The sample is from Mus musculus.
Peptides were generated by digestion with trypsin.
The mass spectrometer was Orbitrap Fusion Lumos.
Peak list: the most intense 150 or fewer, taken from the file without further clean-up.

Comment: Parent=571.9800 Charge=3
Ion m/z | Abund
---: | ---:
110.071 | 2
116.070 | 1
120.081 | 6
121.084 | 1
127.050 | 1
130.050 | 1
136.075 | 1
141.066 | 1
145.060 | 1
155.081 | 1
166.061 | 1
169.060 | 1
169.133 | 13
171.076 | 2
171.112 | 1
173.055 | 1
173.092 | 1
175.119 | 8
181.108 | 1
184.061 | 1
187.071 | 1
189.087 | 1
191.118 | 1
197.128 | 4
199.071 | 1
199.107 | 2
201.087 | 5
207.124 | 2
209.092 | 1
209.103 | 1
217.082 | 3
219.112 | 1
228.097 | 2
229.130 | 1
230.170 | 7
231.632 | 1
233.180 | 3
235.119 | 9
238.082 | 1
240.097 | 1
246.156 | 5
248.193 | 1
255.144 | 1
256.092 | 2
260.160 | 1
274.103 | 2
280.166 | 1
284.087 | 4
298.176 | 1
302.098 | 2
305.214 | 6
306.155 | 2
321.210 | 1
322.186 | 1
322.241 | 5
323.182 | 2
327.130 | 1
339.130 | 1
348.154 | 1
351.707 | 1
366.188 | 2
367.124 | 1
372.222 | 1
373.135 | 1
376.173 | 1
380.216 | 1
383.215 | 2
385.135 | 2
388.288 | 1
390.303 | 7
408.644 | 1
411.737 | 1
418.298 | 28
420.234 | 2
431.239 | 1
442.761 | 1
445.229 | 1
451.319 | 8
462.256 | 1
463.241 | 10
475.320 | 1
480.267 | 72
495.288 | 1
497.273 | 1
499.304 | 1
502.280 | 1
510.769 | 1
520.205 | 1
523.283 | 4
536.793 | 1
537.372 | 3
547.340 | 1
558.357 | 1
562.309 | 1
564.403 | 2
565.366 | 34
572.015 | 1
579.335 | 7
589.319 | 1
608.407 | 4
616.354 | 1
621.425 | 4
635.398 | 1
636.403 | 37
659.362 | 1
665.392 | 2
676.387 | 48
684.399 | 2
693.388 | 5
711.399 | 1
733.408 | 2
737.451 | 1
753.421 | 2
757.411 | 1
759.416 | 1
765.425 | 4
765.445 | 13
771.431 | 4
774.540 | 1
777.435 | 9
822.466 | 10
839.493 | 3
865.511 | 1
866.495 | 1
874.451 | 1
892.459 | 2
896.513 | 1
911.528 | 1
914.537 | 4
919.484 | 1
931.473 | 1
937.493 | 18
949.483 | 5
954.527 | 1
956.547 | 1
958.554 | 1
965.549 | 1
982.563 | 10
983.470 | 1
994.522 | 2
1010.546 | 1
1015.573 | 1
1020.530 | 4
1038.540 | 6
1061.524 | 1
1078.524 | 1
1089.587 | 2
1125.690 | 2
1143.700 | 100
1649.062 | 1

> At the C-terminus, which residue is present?
Residue: arginine (R).

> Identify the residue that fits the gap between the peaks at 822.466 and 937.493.
The two peaks differ by 115.027; this matches aspartate (D), residue mass 115.027.

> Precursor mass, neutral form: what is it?
Result 1712.918 Da; calc: (m/z − 1.00728) × 3.

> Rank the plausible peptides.
(tmtpro)-LFAEGDTPVPHAR 0.99

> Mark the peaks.
imm. H at 110.071 | imm. F at 120.081 | imm. F isotope at 121.084 | internal-GD-CO at 145.060 | internal-EG-H2O at 169.060 | internal-PV-CO at 169.133 | internal-TP-CO at 171.112 | internal-GD at 173.055 | internal-AE-CO at 173.092 | y1 at 175.119 | internal-HA-CO at 181.108 | internal-EG at 187.071 | internal-DT-CO at 189.087 | internal-FA-CO at 191.118 | internal-PV at 197.128 | internal-DT-H2O at 199.071 | internal-TP at 199.107 | internal-AE at 201.087 | internal-PH-CO at 207.124 | internal-HA at 209.103 | internal-DT at 217.082 | internal-FA at 219.112 | y2-NH3 at 229.130 | internal-PH at 235.119 | y2 at 246.156 | internal-GDT-H2O at 256.092 | internal-GDT at 274.103 | internal-TPV-H2O at 280.166 | internal-EGD-H2O at 284.087 | internal-TPV at 298.176 | internal-EGD at 302.098 | cleaved tag at 305.214 | internal-PHA at 306.155 | internal-FAE at 348.154 | y3-NH3 at 366.188 | internal-AEGD at 373.135 | y7-H2O^2+ at 380.216 | y3 at 383.215 | a1 at 390.303 | b1 at 418.298 | internal-PVPH at 431.239 | y4-H2O at 462.256 | y4-NH3 at 463.241 | y4 at 480.267 | internal-PVPHA at 502.280 | a2 at 537.372 | y5-NH3 at 562.309 | b2 at 565.366 | y5 at 579.335 | a3 at 608.407 | b3 at 636.403 | y6-NH3 at 659.362 | y6 at 676.387 | a4 at 737.451 | b4 at 765.445 | y7 at 777.435 | b5 at 822.466 | y8-H2O at 874.451 | y8 at 892.459 | b6-H2O at 919.484 | y9-H2O at 931.473 | b6 at 937.493 | y9 at 949.483 | a7 at 1010.546 | b7-H2O at 1020.530 | b7 at 1038.540 | y10 at 1078.524

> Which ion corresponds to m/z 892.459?
The ion at m/z 892.459 is y8, corresponding to the last 8 residues (DTPVPHAR), charge 1+.

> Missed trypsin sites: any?
The peptide contains none.

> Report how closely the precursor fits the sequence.
The m/z calculates to 571.9796, so the error is +0.6 ppm.